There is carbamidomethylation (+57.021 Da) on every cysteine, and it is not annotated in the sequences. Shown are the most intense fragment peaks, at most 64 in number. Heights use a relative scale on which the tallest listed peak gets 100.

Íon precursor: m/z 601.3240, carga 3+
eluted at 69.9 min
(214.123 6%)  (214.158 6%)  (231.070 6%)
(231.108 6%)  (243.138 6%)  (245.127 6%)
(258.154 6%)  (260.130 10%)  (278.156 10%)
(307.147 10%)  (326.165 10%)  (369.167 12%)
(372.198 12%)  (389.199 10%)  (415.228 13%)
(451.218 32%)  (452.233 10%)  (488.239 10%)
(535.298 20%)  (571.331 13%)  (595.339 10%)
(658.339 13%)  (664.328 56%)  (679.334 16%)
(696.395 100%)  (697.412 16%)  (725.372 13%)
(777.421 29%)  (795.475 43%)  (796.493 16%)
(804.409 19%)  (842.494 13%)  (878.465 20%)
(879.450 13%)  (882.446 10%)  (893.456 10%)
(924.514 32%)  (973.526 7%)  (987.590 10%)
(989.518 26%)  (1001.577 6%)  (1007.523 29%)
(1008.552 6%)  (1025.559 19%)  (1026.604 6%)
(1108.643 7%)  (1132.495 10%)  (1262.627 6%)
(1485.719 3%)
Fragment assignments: 278.156 y2+, 535.298 y5+, 664.328 y6+, 696.395 b6+, 777.421 y7+, 795.475 b7+, 878.465 y8+, 924.514 b8+, 1007.523 y9+, 1008.552 b9-NH3+, 1025.559 b9+
First choice: TIRPLDVETIEASVMK
Reliability: 90%
Formula: C78H136N20O26S
Theoretical neutral mass: 1800.9655 Da
Backbone bonds with an ion: 7 of 15

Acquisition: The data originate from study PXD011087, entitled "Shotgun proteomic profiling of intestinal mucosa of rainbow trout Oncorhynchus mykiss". Species of origin: Oncorhynchus mykiss. The sample: material: posterior intestinal mucosa; treatment: mock exposure (sterile tryptic soya broth); time: 3 days post exposure; extract: FASP tryptic digest. Digestion: trypsin. Acquired on TripleTOF 5600.